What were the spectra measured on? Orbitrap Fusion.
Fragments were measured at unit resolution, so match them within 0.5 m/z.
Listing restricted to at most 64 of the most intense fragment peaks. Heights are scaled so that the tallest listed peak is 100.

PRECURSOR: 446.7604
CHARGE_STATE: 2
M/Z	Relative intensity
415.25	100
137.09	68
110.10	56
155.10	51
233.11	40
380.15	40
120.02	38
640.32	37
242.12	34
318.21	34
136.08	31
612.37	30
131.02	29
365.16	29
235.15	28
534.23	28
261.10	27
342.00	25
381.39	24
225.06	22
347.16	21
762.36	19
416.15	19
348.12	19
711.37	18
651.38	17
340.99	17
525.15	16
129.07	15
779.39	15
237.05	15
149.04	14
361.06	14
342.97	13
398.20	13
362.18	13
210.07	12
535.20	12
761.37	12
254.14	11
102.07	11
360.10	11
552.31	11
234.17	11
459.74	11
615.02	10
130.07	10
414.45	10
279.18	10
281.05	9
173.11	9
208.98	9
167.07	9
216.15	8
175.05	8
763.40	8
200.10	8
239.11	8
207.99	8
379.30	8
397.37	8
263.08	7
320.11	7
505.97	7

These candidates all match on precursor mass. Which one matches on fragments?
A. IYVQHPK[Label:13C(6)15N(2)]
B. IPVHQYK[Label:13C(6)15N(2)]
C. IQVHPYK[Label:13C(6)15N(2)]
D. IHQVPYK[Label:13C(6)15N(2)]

Choice C (IQVHPYK[Label:13C(6)15N(2)]). Matches (b and y ions) = 2 for A, 4 for B, 8 for C and 5 for D.

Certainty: 0.99
Fragment matches: [(110.10, "imm H"), (136.08, "imm Y"), (137.09, "y1-H2O"), (155.10, "y1"), (225.06, "b2-NH3"), (242.12, "b2"), (318.21, "y2"), (397.37, "y3-H2O"), (398.20, "y3-NH3"), (415.25, "y3"), (416.15, "y3 isotope"), (552.31, "y4"), (651.38, "y5"), (762.36, "y6-NH3"), (763.40, "y6-NH3 isotope"), (779.39, "y6")]